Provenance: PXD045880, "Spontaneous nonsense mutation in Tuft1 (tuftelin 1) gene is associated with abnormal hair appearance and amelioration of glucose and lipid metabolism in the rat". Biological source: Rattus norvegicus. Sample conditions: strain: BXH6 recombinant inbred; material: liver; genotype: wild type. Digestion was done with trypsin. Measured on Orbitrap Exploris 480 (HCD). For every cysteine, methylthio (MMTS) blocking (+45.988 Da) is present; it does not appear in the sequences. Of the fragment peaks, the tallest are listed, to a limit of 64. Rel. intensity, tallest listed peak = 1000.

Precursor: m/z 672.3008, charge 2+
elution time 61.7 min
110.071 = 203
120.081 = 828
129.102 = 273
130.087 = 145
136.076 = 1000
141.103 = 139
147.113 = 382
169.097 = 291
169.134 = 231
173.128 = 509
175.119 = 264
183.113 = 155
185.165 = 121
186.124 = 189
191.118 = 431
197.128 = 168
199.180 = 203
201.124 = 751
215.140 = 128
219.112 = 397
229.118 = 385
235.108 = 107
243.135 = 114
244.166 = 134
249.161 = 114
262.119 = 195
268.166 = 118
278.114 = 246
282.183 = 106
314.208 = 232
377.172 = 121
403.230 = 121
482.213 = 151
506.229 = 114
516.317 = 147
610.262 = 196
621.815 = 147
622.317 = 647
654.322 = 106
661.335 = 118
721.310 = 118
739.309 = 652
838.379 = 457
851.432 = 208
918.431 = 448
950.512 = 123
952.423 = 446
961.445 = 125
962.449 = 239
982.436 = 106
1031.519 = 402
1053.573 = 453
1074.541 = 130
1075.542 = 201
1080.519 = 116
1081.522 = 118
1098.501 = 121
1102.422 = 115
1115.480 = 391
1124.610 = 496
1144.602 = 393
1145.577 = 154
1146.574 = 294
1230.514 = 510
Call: IDYNVEQSCVK (high, 99%)
Modifications: only the fixed ones; Explained intensity: 35%; Bonds covered: 8 of 10; Order not fixed by the main ion series: S8-V10
What each peak is:
m/z 147.113: y1
m/z 482.213: y4
m/z 610.262: y5
m/z 739.309: y6
m/z 838.379: y7
m/z 952.423: y8
m/z 1115.480: y9
m/z 1230.514: y10
m/z 229.118: b2
m/z 506.229: b4
m/z 129.102: y1-H2O
m/z 130.087: y1-NH3
m/z 721.310: y6-H2O
m/z 201.124: a2
m/z 136.076: imm. Y
Another precursor seems to contribute: TVIIEQSWGSPK (2+), giving y2 244.166, b3 314.208, y6 661.335, y8 918.431, y9 1031.519, y10 1144.602